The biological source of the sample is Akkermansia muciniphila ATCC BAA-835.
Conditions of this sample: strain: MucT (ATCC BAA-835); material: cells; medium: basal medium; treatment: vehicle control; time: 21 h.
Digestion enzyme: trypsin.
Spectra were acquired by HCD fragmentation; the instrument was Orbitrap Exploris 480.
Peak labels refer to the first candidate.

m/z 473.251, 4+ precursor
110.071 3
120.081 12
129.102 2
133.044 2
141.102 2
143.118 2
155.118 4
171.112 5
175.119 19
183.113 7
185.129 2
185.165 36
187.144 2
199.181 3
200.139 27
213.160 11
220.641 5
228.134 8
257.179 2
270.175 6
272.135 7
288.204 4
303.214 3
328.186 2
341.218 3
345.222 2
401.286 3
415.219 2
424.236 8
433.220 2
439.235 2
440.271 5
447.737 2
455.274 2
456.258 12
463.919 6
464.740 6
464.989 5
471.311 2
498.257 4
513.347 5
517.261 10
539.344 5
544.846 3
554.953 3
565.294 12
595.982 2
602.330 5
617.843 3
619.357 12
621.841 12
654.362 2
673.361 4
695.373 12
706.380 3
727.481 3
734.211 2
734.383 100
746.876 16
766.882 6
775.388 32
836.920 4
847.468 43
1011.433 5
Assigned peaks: y1 at 175.119, y2 at 303.214, y3 at 440.271, y3++ at 220.641, y4 at 539.344, y4++ at 270.175, y5 at 654.362, y9++ at 565.294, y10++ at 621.841, y11++ at 695.373, y11+++ at 463.919, y12++ at 746.876, y12+++ at 498.257, y13++ at 775.388, y13+++ at 517.261, y14+++ at 554.953, b2 at 228.134, b3 at 341.218, y13-NH3++ at 766.882, a2 at 200.139, immonium H at 110.071, immonium F at 120.081
Candidate: NLLGCFLFRGDDVHKR [99%]
Intensity explained: 38% | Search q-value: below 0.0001 | Protein's organism: Akkermansia muciniphila | Precursor neutral mass: 1888.975 Da | Order taken from the database: N1-L2, F8-D11